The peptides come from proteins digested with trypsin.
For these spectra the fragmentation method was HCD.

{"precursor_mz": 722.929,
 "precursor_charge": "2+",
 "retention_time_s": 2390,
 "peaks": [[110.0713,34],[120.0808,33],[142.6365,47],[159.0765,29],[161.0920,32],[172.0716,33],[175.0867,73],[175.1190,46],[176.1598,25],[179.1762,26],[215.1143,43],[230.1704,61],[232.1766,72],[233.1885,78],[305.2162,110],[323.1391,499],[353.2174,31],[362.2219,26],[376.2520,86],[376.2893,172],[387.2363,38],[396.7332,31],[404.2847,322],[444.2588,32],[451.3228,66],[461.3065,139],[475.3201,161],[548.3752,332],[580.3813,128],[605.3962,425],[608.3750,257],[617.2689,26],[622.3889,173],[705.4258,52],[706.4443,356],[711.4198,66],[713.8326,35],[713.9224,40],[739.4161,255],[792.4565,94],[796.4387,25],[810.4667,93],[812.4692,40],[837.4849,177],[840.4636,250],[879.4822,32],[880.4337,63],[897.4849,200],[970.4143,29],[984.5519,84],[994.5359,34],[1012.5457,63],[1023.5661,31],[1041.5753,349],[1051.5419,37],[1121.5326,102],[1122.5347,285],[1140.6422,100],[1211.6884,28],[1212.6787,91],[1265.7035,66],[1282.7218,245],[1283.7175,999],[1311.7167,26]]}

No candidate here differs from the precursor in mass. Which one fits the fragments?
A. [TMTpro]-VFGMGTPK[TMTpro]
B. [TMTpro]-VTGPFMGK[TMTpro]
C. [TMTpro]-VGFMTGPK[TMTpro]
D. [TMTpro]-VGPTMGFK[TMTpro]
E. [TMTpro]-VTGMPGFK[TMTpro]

Answer: C

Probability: 0.99
Interpreted peaks: [(120.0808, "imm. F"), (159.0765, "internal TG"), (305.2162, "tag ion"), (376.2893, "a1"), (404.2847, "b1"), (451.3228, "y1"), (461.3065, "b2"), (548.3752, "y2"), (580.3813, "a3"), (605.3962, "y3"), (608.3750, "b3"), (706.4443, "y4"), (711.4198, "a4"), (713.9224, "p-H2O²⁺"), (739.4161, "b4"), (812.4692, "a5"), (837.4849, "y5"), (840.4636, "b5"), (879.4822, "b6-H2O"), (897.4849, "b6"), (984.5519, "y6"), (994.5359, "b7"), (1023.5661, "y7-H2O"), (1041.5753, "y7")]